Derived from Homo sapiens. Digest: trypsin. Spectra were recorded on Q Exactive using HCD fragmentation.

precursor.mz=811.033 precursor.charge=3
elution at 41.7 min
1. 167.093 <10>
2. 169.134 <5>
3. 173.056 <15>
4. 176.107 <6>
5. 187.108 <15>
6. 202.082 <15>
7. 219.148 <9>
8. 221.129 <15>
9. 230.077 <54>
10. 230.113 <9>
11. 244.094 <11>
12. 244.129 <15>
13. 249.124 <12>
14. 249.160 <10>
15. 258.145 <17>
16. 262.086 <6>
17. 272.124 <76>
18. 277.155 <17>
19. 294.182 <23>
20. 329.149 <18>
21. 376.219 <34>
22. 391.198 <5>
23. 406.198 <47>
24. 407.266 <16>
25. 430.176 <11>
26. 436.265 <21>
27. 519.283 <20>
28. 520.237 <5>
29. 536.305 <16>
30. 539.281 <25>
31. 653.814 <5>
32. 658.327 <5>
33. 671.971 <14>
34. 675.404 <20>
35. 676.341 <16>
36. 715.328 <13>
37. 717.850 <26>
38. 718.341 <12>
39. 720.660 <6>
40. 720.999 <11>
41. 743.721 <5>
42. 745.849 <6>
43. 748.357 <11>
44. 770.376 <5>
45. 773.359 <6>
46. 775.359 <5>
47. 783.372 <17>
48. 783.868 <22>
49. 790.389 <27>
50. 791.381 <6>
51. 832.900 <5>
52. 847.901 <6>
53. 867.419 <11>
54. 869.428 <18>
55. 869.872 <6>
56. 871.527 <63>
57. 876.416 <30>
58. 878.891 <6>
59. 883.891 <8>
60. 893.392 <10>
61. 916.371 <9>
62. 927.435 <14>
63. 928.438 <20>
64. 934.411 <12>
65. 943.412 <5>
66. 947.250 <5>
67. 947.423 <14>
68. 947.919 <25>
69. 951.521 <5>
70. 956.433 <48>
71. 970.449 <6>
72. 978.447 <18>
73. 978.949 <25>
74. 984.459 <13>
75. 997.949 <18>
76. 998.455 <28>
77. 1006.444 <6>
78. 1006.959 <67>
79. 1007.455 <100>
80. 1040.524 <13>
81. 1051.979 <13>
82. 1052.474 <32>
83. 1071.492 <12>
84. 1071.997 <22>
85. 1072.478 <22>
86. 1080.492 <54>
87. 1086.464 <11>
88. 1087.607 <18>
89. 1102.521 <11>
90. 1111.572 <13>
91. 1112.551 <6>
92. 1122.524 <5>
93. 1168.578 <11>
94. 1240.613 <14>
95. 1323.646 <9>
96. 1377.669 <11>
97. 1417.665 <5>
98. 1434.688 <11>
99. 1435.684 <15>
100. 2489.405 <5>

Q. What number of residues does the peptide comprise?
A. Length: 20 residues.

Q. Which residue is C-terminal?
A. Lysine (K)

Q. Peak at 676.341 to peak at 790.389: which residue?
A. The peaks are 114.048 apart, matching asparagine (N) with residue mass 114.043.

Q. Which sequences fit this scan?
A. GDVFTC(cam)SVMH(cam)EALHNHYTQK
Reliability: high
Alternatives: n/a

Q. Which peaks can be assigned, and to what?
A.
* 173.056 = b(2)+
* 187.108 = internal-SV
* 221.129 = internal-FT-CO
* 230.113 = internal-TQ
* 244.129 = a(3)+
* 249.124 = internal-FT
* 258.145 = y(2)-NH3+
* 262.086 = internal-TC(cam)
* 272.124 = b(3)+
* 376.219 = y(3)+
* 520.237 = b(5)+
* 539.281 = y(4)+
* 658.327 = y(5)-H2O+
* 676.341 = y(5)+
* 717.850 = y(11)++
* 720.660 = y(17)+++
* 720.999 = y(17)+++ isotope
* 773.359 = y(6)-NH3+
* 783.372 = y(12)++
* 783.868 = y(12)++ isotope
* 790.389 = y(6)+
* 832.900 = y(13)++
* 867.419 = y(14)-H2O++
* 869.872 = b(15)-NH3++
* 876.416 = y(14)++
* 927.435 = y(7)+
* 947.423 = y(15)-H2O++
* 947.919 = y(15)-NH3++
* 956.433 = y(15)++
* 997.949 = y(16)-H2O++
* 998.455 = y(16)-NH3++
* 1006.959 = y(16)++
* 1007.455 = y(16)++ isotope
* 1040.524 = y(8)+
* 1071.492 = y(17)-H2O++
* 1071.997 = y(17)-H2O++ isotope
* 1080.492 = y(17)++
* 1111.572 = y(9)+
* 1240.613 = y(10)+
* 1417.665 = y(11)-NH3+
* 1434.688 = y(11)+
* 1435.684 = y(11)+ isotope